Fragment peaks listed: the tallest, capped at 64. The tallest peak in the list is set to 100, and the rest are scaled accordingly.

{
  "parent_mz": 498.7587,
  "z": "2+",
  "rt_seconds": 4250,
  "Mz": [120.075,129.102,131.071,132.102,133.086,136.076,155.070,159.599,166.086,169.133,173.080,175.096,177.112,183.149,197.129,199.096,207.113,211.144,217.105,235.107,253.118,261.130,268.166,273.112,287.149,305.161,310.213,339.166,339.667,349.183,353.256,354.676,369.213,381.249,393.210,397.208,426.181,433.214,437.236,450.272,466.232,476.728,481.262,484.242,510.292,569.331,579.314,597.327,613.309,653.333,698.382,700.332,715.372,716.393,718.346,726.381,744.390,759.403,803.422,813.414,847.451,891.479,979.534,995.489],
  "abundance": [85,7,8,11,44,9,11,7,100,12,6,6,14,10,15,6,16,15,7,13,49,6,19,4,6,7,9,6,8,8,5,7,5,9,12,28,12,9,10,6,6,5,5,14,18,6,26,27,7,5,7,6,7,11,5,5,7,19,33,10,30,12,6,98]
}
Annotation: y1 at 166.086, y2 at 253.118, int PVAE at 397.208, b6 at 597.327, b6-H2O at 579.314, int PVA at 268.166, b5 at 510.292, b2 at 211.144, int PVAES at 484.242, y2-H2O at 235.107, a7 at 716.393, b8-H2O at 813.414, a2 at 183.149, b3 at 310.213, b4 at 381.249, b7 at 744.390, a6 at 569.331, b7-H2O at 726.381, a4 at 353.256
Potential peptides:
#1 LPVAESFSF 0.99
Modified residues: none | Chemical formula: C48H69N9O14 | Calculated monoisotopic mass: 995.4964 Da | Bonds covered: 7 of 8 | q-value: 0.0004 | From protein: Phosphatidylinositol 4-kinase alpha (PI4KA, P42356) | Position in protein: 125-133 | Species: Homo sapiens | Neutral mass: 995.503 Da | Residues the ladder does not order: L1-P2

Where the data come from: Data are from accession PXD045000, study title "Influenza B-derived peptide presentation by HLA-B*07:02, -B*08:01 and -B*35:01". This sample is of Homo sapiens origin. Enzyme field: none; sample not digested. Instrument used: Q Exactive.